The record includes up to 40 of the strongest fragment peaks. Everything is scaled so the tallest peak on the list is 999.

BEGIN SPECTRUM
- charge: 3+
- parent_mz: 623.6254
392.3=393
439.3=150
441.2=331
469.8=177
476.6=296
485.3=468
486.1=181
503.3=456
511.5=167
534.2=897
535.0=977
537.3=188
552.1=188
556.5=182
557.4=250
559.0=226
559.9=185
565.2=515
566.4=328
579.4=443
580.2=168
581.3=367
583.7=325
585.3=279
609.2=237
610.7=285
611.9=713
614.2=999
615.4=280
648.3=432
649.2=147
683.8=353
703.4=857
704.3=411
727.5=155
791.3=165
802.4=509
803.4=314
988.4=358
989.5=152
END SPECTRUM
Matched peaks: y4 503.3, y6 +EA 703.4, y7 +V 802.4, y9 +GE 988.4, b8(2+) 441.2, b9(2+) +G 469.8, b10(2+) +E 534.2, b11(2+) +V 583.7, b12(2+) +E 648.3, b13(2+) +A 683.8, b14(2+) +S 727.5, b15(2+) +Q 791.3, y5-NH3 557.4, b4-H2O 439.3, b8-H3PO4(2+) 392.3, b10-H3PO4(2+) or b14(3+) 485.3, y6 isotope 704.3, y7 isotope 803.4, y9 isotope 989.5
Sequence: RRGSGS(ph)AEGEVEASQLR (confidence 55%); alternatively RRGS(ph)GSAEGEVEASQLR (confidence 45%)
Organism: Mus musculus

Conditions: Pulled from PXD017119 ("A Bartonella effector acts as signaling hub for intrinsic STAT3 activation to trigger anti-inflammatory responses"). The specimen is from Mus musculus. Mouse dendritic-like JAWS II cells were induced to express GFP-fused Bartonella henselae effector BepD constructs. Phosphoproteomics was used to identify signaling changes, including STAT3 stimulation. Experimental condition: strain: JAWS II; extract: TiO2 phosphopeptide enrichment. Measurements were performed with LTQ Orbitrap Elite as the instrument. The fragment scans are low resolution (about ±0.5 m/z).